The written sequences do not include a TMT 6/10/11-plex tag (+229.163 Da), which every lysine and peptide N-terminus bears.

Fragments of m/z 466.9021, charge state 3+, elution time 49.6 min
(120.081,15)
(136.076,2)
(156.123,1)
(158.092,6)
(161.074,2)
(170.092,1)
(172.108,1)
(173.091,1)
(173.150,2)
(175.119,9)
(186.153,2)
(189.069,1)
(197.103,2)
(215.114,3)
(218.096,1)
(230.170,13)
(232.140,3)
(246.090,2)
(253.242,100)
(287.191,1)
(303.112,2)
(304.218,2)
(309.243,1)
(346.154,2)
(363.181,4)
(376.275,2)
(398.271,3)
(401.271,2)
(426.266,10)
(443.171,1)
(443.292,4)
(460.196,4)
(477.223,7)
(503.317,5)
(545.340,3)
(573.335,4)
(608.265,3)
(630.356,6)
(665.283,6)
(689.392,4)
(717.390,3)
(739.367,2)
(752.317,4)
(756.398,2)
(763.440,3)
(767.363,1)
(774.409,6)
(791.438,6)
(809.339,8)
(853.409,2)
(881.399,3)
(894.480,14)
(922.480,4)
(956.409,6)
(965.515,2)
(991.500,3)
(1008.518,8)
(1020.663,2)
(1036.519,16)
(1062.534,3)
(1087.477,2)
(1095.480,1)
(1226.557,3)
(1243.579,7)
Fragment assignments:
y1 +R 175.119
y2 +G 232.140
y3 +M 363.181
y4 +N 477.223
y5 +M 608.265
y6 +G 665.283
y7 +S 752.317
y8 +G 809.339
y9 +F 956.409
b1 +G 287.191
b2 +R 443.292
b6 791.438
b7 +M 922.480
b8 +N 1036.519
y1-NH3 158.092
y2-NH3 215.114
y3-NH3 346.154
y4-NH3 460.196
y10-NH3 1095.480
b2-NH3 426.266
b3-NH3 573.335
b4-NH3 630.356
b5-NH3 717.390
b6-NH3 774.409
a6 763.440
a7 894.480
a8 1008.518
int(GMN) 303.112
Imm-F 120.081
intact tag 230.170
Putative peptide: GRFGSGMNMGR (secure, 99%)
Molecular formula: C54[13C]4H96N19[15N]O16S2; Cleavages seen: 10 of 10; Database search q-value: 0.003; Protein: Heterogeneous nuclear ribonucleoprotein M (HNRNPM, P52272); Position in protein: 361-371; Taxon: Homo sapiens; Peptide ends: one end was not made by the enzyme; Stretches of unproven order: none

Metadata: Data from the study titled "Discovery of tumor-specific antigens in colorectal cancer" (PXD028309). The origin of the sample is Homo sapiens. The study searches for MHC class I-presented tumor-specific antigens in colorectal cancer using a proteogenomic approach with personalized RNA-seq databases. Immunopeptidomes were profiled from colorectal cancer cell lines (four TMT-multiplexed technical replicates per line) and from patient tumors with matched normal adjacent tissue multiplexed in one run per patient. Conditions of this sample: material: colon tissue (tumor and matched normal adjacent tissue); clinical group: colorectal cancer patient; extract: MHC class I immunoprecipitation (W6/32); tmt channels: normal adjacent tissue (126) and tumor (127N). Digestion was done with trypsin. Spectrometer: Orbitrap Exploris 480.